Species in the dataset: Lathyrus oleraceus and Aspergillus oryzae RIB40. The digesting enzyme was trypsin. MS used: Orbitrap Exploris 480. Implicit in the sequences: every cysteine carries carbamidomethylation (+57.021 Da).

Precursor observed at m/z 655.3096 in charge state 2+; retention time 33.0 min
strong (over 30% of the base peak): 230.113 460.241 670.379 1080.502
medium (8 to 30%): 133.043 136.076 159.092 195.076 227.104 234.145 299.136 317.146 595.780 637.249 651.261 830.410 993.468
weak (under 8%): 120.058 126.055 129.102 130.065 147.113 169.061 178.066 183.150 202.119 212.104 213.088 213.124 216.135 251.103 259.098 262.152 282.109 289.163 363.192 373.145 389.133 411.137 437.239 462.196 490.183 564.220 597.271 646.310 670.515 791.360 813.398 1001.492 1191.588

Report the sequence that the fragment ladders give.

The precursor has m/z 655.3096 and charge 2+, which gives a neutral mass of 1308.605 Da.

Series: y; read from: C-terminus; start: water plus a proton (19.018):
y1 147.113: +128.095 = K
y2 234.145: +87.032 = S
y3 363.192: +129.047 = E
y4 460.241: +97.049 = P
y6 670.379: +210.138 = perhaps L/I + P (order unknown)
y7 830.410: +160.031 = C(+57.02)
y8 993.468: +163.058 = Y
y9 1080.502: +87.034 = S
The whole peptide (MH+) lies 229.11 above the last y ion, matching perhaps Q + T (order unknown)

b ladder, starting at 1.007 for a proton, read from the N-terminus:
b2 230.113: +229.106 = perhaps Q + T (order unknown)
b3 317.146: +87.033 = S

Partial sequence: {229.106}SYC{210.138}PESK.

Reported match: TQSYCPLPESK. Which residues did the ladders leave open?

229.106 Da is TQ, whose residues add up to 229.106.
210.138 Da is PL, whose residues add up to 210.137.
The peptide's calculated mass is 1308.602 Da.

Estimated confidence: high, 99%
Annotation: 129.102 is y1-H2O | 133.043 is immonium C(cam) | 136.076 is immonium Y | 147.113 is y1 | 202.119 is a2 | 212.104 is b2-H2O | 213.088 is b2-NH3 | 216.135 is y2-H2O | 227.104 is int. PE | 230.113 is b2 | 234.145 is y2 | 251.103 is int. SY | 299.136 is b3-H2O | 317.146 is b3 | 363.192 is y3 | 411.137 is int. SYC | 437.239 is int. PLPE | 460.241 is y4 | 462.196 is b4-H2O | 595.780 is y10-H2O++ | 646.310 is prec-H2O++ | 670.379 is y6 | 830.410 is y7 | 993.468 is y8 | 1080.502 is y9